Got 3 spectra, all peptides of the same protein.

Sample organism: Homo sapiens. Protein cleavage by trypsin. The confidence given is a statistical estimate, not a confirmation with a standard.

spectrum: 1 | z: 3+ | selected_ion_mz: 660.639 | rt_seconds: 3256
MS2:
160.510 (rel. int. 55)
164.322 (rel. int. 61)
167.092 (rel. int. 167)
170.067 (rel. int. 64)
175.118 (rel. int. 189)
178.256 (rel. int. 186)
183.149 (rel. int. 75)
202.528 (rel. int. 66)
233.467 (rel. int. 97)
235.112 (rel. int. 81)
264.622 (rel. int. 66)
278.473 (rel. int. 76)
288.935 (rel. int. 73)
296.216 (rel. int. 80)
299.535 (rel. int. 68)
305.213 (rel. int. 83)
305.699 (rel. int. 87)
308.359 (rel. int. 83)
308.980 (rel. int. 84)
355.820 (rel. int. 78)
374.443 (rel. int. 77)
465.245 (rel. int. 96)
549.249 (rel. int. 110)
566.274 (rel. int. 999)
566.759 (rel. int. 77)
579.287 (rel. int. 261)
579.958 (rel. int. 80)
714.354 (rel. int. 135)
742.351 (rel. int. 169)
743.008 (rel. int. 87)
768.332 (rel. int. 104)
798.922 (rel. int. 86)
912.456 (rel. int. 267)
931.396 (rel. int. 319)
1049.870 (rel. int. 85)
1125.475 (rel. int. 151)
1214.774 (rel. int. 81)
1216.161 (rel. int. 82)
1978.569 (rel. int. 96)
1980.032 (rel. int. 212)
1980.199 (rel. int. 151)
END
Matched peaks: y1 175.118; y3²⁺ 235.112; y4 566.274; y6 768.332; y7 931.396; y9 1125.475; b1 465.245; b2 579.287; b3 742.351; b5 912.456; y4-NH3 549.249; a3 714.354; whole tag 305.213
Top hit: (+304.21)-C(+57.02)NYLGHYSDPMYR
Match confidence: near certain

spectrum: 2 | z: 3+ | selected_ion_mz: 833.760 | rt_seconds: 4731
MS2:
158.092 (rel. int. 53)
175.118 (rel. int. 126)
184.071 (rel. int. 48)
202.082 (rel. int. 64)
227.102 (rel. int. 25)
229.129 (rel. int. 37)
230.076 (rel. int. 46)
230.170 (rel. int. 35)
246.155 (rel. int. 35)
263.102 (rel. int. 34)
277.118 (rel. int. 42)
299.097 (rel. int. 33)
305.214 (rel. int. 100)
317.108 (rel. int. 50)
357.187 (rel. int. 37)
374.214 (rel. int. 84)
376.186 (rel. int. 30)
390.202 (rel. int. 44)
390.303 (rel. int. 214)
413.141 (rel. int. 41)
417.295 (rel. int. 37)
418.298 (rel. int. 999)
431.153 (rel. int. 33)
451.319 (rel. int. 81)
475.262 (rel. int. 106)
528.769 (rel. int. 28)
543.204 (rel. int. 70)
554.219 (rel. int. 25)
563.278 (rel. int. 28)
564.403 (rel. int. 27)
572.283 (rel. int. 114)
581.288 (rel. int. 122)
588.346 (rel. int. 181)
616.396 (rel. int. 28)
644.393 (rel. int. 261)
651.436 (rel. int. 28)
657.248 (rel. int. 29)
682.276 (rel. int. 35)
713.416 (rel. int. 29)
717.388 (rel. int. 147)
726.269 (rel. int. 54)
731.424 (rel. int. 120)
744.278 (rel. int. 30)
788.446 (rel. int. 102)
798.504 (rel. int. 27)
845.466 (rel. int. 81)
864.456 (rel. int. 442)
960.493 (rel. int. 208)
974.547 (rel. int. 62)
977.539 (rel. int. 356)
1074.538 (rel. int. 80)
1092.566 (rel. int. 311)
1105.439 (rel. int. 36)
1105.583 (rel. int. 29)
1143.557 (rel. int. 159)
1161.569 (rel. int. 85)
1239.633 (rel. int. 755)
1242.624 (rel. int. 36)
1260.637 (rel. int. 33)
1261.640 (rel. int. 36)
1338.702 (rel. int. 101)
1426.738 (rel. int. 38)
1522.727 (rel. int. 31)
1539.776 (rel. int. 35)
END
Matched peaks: y1 175.118; y2 246.155; y4 374.214; y5 475.262; y6 588.346; y7 717.388; y8 864.456; y9 977.539; y10 1092.566; y11 1239.633; y12 1338.702; y14 1539.776; b1 418.298; b3 644.393; b4 731.424; b5 788.446; b6 845.466; b7 960.493; b8 1074.538; b9 1161.569; b10 1260.637; b12 1522.727; y1-NH3 158.092; y2-NH3 229.129; y4-NH3 357.187; b4-H2O 713.416; b9-H2O 1143.557; b10-H2O 1242.624; a1 390.303; a3 616.396; internal NS-H2O 184.071; internal NS 202.082; internal PE 227.102; internal DN 230.076; internal FD 263.102; internal FE 277.118; internal DNS-H2O 299.097; internal DNS 317.108; internal FDI 376.186; internal IFE 390.202; internal PESGGD 543.204; whole tag 305.214; b10 isotope 1261.640
Top hit: (+304.21)-IPESGGDNSVFDIFELTGAAR
Match confidence: near certain

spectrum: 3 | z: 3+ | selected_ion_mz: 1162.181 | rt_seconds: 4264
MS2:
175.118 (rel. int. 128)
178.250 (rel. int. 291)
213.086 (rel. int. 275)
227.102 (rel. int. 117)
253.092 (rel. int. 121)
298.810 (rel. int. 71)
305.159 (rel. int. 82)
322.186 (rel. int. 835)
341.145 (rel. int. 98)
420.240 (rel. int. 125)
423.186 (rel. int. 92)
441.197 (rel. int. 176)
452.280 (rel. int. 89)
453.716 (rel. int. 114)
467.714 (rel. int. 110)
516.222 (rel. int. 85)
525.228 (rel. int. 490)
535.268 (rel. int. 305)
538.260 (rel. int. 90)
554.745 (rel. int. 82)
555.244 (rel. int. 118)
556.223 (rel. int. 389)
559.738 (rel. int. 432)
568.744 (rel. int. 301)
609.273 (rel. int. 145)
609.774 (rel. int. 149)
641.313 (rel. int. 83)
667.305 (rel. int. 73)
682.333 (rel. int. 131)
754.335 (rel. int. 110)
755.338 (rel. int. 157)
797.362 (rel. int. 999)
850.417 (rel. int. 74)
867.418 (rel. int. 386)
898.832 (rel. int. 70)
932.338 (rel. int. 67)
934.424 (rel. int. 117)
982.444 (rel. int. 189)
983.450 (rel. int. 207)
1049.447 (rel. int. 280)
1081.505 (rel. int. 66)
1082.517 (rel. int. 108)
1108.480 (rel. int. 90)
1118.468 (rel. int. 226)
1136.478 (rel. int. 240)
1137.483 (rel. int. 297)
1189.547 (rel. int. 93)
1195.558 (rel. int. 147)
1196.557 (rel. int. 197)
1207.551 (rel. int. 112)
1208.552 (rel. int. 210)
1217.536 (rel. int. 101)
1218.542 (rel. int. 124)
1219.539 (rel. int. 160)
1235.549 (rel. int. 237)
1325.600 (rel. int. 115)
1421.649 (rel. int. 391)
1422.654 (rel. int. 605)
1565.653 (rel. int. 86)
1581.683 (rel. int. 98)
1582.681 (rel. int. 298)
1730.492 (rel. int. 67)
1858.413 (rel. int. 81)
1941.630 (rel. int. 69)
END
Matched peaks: y1 175.118; y2 322.186; y4 538.260; y5 667.305; y6 754.335; y7 867.418; y8 982.444; y9 1081.505; y10 1195.558; y12 1421.649; y13 1581.683; y21²⁺ 1218.542; b1 420.240; b2 535.268; b3 682.333; b4 797.362; b5 934.424; b5²⁺ 467.714; b6 1049.447; b6²⁺ 525.228; b7 1136.478; b7²⁺ 568.744; b8 1235.549; y2-NH3 305.159; b6-H2O²⁺ 516.222; b7-H2O 1118.468; b7-H2O²⁺ 559.738; b8-H2O 1217.536; b8-H2O²⁺ 609.273; a7 1108.480; a8 1207.551; internal PD 213.086; internal PE 227.102; internal DH 253.092; internal PEN 341.145; internal PDID 441.197; internal PDIDD 556.223; b8-H2O²⁺ isotope 609.774; y8 isotope 983.450; b7 isotope 1137.483; y10 isotope 1196.557; y12 isotope 1422.654
Top hit: (+304.21)-DDFDHDSVPDIDDIC(+57.02)PENVDISETDFR
Match confidence: near certain

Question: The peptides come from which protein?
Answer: Thrombospondin-1 (THBS1, P07996).

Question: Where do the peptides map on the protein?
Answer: IPESGGDNSVFDIFELTGAAR (21-41), CNYLGHYSDPMYR (663-675), DDFDHDSVPDIDDICPENVDISETDFR (932-958).

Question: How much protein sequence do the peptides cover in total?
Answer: 5%, that is 61 of 1170 residues.